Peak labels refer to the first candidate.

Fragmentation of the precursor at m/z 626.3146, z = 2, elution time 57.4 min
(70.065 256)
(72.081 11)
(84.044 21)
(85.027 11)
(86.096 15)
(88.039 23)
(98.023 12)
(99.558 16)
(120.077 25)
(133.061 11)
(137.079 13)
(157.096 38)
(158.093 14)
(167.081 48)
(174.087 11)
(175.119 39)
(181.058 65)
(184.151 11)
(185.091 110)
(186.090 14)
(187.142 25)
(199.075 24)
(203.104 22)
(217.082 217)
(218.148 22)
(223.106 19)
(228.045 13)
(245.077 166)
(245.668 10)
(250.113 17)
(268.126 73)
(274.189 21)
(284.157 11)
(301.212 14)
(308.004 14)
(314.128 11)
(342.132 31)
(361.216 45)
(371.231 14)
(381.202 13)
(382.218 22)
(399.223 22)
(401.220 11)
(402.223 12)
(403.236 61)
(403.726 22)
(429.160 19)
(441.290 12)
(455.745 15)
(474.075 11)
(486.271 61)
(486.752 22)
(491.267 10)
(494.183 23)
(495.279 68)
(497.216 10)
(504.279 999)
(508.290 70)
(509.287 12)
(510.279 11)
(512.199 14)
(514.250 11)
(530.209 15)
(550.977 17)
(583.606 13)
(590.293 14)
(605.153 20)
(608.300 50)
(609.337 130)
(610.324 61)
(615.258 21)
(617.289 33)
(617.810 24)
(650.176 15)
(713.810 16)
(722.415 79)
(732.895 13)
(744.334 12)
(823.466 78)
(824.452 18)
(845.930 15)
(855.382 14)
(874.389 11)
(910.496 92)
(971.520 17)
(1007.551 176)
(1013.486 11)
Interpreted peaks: [(175.119, "y1+"), (274.189, "y2+"), (361.216, "y3+"), (508.290, "y4+"), (609.337, "y5+"), (722.415, "y6+"), (823.466, "y7+"), (910.496, "y8+"), (455.745, "y8++"), (1007.551, "y9+"), (504.279, "y9++"), (245.077, "b2+"), (342.132, "b3+"), (429.160, "b4+"), (530.209, "b5+"), (744.334, "b7+"), (158.093, "y1-NH3+"), (491.267, "y4-NH3+"), (403.236, "y7-H2O++"), (403.726, "y7-NH3++"), (495.279, "y9-H2O++"), (512.199, "b5-H2O+"), (88.039, "a1+"), (217.082, "a2+"), (617.810, "p-NH3++"), (157.096, "internal PS-CO"), (167.081, "internal PS-H2O"), (185.091, "internal PS"), (399.223, "internal PSTL"), (70.065, "imm(P)"), (72.081, "imm(V)"), (84.044, "imm(E-H2O)"), (86.096, "imm(L/I)")]
Candidate peptides:
#1 DEPSTLTFSVR (99%)
Mods: none
Chemical formula: C54H86N14O20
Calculated mass: 1250.6143 Da
Cleavages seen: 9 of 10
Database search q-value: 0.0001
Neutral mass: 1250.615 Da

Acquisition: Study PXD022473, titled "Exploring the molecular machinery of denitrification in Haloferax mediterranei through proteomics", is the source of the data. Sample: Haloferax mediterranei ATCC 33500. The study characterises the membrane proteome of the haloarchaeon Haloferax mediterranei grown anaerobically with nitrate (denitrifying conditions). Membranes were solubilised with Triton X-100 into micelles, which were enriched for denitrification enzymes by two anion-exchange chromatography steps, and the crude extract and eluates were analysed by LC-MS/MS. The sample: strain: R-4 (ATCC 33500); material: membrane fraction (detergent micelles); genotype: wild type; treatment: anaerobic with 50 mM nitrate (denitrifying); time: 6 days anaerobic incubation; medium: 20% salt water with 0.5% yeast extract; extract: Triton X-100 solubilised membrane proteins; method: reversed-phase peptide LC, positive ESI QTOF, Auto MS/MS. Digestion of the proteins employed trypsin. Fragmentation: CID.